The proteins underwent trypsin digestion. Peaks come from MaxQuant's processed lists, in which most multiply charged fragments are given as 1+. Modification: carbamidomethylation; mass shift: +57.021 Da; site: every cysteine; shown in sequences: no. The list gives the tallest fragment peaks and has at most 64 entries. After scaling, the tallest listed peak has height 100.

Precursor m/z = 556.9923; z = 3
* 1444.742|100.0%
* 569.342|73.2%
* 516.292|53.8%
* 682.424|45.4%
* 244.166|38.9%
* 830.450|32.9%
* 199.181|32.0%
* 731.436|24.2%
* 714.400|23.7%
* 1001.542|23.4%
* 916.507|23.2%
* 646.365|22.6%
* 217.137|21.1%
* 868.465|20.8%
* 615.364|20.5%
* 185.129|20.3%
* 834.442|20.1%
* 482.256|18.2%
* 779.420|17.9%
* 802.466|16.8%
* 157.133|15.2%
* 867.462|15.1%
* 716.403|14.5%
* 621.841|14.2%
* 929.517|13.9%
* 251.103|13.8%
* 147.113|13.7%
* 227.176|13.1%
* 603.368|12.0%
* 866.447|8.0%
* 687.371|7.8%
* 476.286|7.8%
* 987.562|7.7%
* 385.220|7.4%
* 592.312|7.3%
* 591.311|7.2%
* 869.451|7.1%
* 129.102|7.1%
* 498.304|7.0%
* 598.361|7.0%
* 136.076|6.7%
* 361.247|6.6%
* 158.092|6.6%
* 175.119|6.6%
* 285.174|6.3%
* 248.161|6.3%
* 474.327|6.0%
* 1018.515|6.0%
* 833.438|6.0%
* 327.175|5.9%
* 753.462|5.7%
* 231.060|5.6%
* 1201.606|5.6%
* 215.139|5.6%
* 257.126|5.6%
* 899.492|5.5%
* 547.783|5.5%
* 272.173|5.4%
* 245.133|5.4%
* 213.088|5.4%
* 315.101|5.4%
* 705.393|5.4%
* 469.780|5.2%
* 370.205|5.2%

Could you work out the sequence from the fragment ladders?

For the precursor at m/z 556.9923 in charge state 3+, the neutral mass is 1667.955 Da.

y ladder from the C-terminus, baseline water + proton = 19.018:
y1 147.113: +128.095 = K
y2 248.161: +101.048 = T
y3 361.247: +113.086 = L/I
y4 474.327: +113.080 = L/I
y5 603.368: +129.041 = E
y6 731.436: +128.068 = Q
y7 802.466: +71.030 = A
y8 916.507: +114.041 = N
Spacing between the final y ion and MH+: 752.46 = a gap, left open

b ladder from the N-terminus, baseline proton = 1.007:
b ion 385.220: +384.213 = a gap, left open
b ion 498.304: +113.084 = L/I
b ion 569.342: +71.038 = A
b ion 682.424: +113.082 = L/I
b ion 753.462: +71.038 = A

Sequence with mass gaps: {384.213}LALANAQELLTK. I and L are not distinguished.

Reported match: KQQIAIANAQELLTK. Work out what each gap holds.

KQQ weighs 384.212, for the gap of 384.213.
The peptide's calculated mass is 1667.957 Da.

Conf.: almost certain
Labelled peaks: 129.102 is y1-H2O, 147.113 is y1, 248.161 is y2, 257.126 is internal-ANA, 285.174 is b5++, 361.247 is y3, 385.220 is b3, 469.780 is b9++, 474.327 is y4, 498.304 is b4, 569.342 is b5, 603.368 is y5, 682.424 is b6, 714.400 is y6-NH3, 731.436 is y6, 753.462 is b7, 802.466 is y7, 899.492 is y8-NH3, 916.507 is y8